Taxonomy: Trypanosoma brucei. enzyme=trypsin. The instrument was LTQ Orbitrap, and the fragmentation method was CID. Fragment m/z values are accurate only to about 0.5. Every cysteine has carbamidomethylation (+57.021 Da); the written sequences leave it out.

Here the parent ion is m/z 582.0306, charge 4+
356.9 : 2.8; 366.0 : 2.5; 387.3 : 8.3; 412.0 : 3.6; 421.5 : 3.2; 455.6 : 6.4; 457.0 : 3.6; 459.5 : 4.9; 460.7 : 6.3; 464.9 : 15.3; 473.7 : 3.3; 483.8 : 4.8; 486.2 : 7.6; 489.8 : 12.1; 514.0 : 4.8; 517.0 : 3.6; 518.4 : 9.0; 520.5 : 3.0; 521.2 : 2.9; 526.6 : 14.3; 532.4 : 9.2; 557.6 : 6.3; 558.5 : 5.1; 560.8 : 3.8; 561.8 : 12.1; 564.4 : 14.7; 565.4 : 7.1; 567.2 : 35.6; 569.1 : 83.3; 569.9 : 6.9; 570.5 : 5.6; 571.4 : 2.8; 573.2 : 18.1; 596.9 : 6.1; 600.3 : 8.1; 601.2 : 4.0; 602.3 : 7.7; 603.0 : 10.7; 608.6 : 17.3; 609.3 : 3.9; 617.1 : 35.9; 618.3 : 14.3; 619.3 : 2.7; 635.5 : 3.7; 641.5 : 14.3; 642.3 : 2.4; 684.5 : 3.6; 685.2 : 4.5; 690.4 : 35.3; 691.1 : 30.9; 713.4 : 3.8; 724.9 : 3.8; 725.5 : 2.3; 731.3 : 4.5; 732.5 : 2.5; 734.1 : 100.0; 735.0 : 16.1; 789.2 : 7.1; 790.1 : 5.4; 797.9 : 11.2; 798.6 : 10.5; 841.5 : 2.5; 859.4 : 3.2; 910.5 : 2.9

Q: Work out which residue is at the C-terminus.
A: Arginine (R)

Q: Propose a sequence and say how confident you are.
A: QQM[Oxidation]VDLQSFSIDHFESNKR
Confidence in the match: confident, 99%

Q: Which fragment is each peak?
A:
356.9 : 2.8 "none"; 366.0 : 2.5 "none"; 387.3 : 8.3 "b3-17"; 412.0 : 3.6 "none"; 421.5 : 3.2 "none"; 455.6 : 6.4 "none"; 457.0 : 3.6 "none"; 459.5 : 4.9 "none"; 460.7 : 6.3 "none"; 464.9 : 15.3 "none"; 473.7 : 3.3 "none"; 483.8 : 4.8 "none"; 486.2 : 7.6 "none"; 489.8 : 12.1 "y12^3"; 514.0 : 4.8 "none"; 517.0 : 3.6 "none"; 518.4 : 9.0 "none"; 520.5 : 3.0 "none"; 521.2 : 2.9 "none"; 526.6 : 14.3 "none"; 532.4 : 9.2 "y13^3"; 557.6 : 6.3 "none"; 558.5 : 5.1 "none"; 560.8 : 3.8 "none"; 561.8 : 12.1 "none"; 564.4 : 14.7 "none"; 565.4 : 7.1 "none"; 567.2 : 35.6 "none"; 569.1 : 83.3 "none"; 569.9 : 6.9 "none"; 570.5 : 5.6 "none"; 571.4 : 2.8 "none"; 573.2 : 18.1 "y9^2"; 596.9 : 6.1 "none"; 600.3 : 8.1 "b5-18"; 601.2 : 4.0 "none"; 602.3 : 7.7 "none"; 603.0 : 10.7 "none"; 608.6 : 17.3 "y15^3 or y10-17^2"; 609.3 : 3.9 "none"; 617.1 : 35.9 "y10^2"; 618.3 : 14.3 "none"; 619.3 : 2.7 "none"; 635.5 : 3.7 "none"; 641.5 : 14.3 "y16^3"; 642.3 : 2.4 "none"; 684.5 : 3.6 "none"; 685.2 : 4.5 "none"; 690.4 : 35.3 "y11^2"; 691.1 : 30.9 "none"; 713.4 : 3.8 "none"; 724.9 : 3.8 "none"; 725.5 : 2.3 "none"; 731.3 : 4.5 "b6"; 732.5 : 2.5 "none"; 734.1 : 100.0 "y12^2"; 735.0 : 16.1 "none"; 789.2 : 7.1 "none"; 790.1 : 5.4 "none"; 797.9 : 11.2 "y13^2"; 798.6 : 10.5 "none"; 841.5 : 2.5 "none"; 859.4 : 3.2 "b7"; 910.5 : 2.9 "none"

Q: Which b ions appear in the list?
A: b6 and b7.

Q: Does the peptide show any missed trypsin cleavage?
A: Total missed: 1 (after K18).

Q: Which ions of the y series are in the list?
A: y9, y10, y11, y12, y13 and y16.

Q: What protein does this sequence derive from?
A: Thimet oligopeptidase A, putative (Tb07.8P12.250, Q57U35), residues 93 to 111.